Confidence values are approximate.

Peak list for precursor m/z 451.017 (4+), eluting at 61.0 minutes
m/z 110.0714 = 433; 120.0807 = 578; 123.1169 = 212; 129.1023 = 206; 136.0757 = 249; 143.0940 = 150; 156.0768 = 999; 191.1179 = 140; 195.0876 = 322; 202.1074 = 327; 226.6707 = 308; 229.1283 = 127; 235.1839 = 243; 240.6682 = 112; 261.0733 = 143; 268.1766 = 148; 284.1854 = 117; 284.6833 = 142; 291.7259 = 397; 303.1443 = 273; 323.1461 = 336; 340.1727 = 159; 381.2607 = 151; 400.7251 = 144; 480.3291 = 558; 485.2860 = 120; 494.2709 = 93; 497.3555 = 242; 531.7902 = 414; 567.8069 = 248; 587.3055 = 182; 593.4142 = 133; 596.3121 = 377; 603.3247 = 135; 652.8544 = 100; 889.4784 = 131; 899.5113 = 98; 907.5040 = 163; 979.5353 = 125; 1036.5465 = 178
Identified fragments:
ion	m/z
y1 +H	156.0768
y2 +F	303.1443
y6^2	400.7251
y7 +V	899.5113
y8^2 +Y	531.7902
y9^2 +E	596.3121
y10^2 +I	652.8544
b4	497.3555
y9-H2O^2	587.3055
b2-NH3	268.1766
b3-NH3	381.2607
b4-NH3	480.3291
b4-NH3^2	240.6682
b5-NH3	593.4142
imm(H)	110.0714
imm(F)	120.0807
imm(Y)	136.0757
Plausible peptides: {"KRIVIEYVDRIIFH": "confident"}
Explained intensity: 53% | Cleavages seen: 7 of 13 | Protein: Complement factor I (CFI, P05156) | Observed mass: 1800.039 Da

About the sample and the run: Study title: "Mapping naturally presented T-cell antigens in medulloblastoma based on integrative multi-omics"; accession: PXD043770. Sampled organism(s): Homo sapiens. Proteolytic digestion was not part of the sample preparation. Spectra from Orbitrap Fusion Lumos, fragmentation method HCD.